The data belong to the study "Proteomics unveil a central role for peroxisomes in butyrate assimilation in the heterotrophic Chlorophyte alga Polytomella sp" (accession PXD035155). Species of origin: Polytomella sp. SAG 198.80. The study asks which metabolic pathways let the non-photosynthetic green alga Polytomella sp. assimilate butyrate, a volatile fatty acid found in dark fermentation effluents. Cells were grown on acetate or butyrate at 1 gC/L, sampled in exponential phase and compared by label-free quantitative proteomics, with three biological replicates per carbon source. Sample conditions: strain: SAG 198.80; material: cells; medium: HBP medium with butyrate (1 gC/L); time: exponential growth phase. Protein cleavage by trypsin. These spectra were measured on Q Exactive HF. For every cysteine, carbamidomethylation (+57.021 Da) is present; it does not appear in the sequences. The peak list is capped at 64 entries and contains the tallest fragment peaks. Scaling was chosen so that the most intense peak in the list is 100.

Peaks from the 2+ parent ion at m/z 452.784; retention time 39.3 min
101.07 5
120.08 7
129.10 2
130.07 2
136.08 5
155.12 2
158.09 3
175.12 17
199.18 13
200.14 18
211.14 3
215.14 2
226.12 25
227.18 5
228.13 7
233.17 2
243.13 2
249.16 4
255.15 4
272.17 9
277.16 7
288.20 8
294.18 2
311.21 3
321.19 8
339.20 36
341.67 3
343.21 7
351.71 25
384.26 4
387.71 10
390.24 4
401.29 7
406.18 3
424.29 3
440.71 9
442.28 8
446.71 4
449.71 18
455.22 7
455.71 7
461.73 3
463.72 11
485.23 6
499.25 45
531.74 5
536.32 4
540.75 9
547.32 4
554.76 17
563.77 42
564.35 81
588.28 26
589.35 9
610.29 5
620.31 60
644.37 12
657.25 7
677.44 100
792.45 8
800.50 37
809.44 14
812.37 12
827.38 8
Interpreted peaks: Y immonium = 136.08; y1-NH3 = 158.09; y1 = 175.12; a2 = 200.14; b2 = 228.13; y2 = 288.20; y3-NH3 = 384.26; internal LIY = 390.24; y3 = 401.29; y4-NH3 = 547.32; y4 = 564.35; y5 = 677.44
Matches:
  NLIYLLR (99%)
Modified residues: none
Explained intensity: 30%
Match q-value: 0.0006
Source protein: Uncharacterized protein (PPAR00522_LOCUS15349, A0A7S0VA47)
Location: 124-130
Order taken from the database: N1-L2